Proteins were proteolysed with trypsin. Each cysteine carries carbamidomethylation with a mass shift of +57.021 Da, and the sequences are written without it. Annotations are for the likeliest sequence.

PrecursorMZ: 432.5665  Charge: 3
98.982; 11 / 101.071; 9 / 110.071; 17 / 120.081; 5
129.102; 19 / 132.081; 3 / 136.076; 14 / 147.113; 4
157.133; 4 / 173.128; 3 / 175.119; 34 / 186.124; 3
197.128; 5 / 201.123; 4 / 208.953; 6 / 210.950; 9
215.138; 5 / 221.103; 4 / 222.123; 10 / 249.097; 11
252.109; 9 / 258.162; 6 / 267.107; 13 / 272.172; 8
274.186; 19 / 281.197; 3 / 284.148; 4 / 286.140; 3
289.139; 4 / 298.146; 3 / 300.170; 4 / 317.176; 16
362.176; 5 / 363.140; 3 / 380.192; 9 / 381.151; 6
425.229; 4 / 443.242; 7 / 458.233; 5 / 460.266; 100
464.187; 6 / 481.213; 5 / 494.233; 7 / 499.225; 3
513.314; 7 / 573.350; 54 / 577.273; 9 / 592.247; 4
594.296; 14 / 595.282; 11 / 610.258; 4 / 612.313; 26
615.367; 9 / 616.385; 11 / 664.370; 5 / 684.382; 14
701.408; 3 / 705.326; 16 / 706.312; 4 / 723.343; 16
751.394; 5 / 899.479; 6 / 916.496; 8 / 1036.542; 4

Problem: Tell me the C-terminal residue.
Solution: Arginine [R].

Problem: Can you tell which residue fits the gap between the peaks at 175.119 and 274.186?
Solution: The peaks are 99.067 apart, matching valine (V) with residue mass 99.068.

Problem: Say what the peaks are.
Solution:
ion	m/z
y(1) +R	175.119
y(2) +V	274.186
y(3) +W	460.266
y(4) +I	573.350
y(5) +Q	701.408
y(7) +NT	916.496
b(3) +IEH	380.192
b(4) +N	494.233
b(5) +T	595.282
b(5)(2+)	298.146
b(6) +Q	723.343
b(6)(2+)	362.176
y(3)-NH3	443.242
y(3)-NH3(2+)	222.123
y(5)-NH3	684.382
y(7)-NH3	899.479
b(5)-H2O	577.273
b(5)-H2O(2+)	289.139
b(6)-H2O	705.326
b(6)-NH3	706.312
a(2)	215.138
int EH-H2O	249.097
int HN	252.109
int EH	267.107
int IW	300.170
int EHN-H2O	363.140
int EHN	381.151
int HNTQ	481.213
imm. Q	101.071
imm. H	110.071

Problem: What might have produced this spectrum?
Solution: {"IEHNTQIWVR": "confident"}

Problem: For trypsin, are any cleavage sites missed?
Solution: None.

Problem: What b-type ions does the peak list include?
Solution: b3, b4, b5 and b6.

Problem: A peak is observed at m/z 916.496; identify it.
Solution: At m/z 916.496: y(7), corresponding to the last 7 residues (NTQIWVR), charge 1+.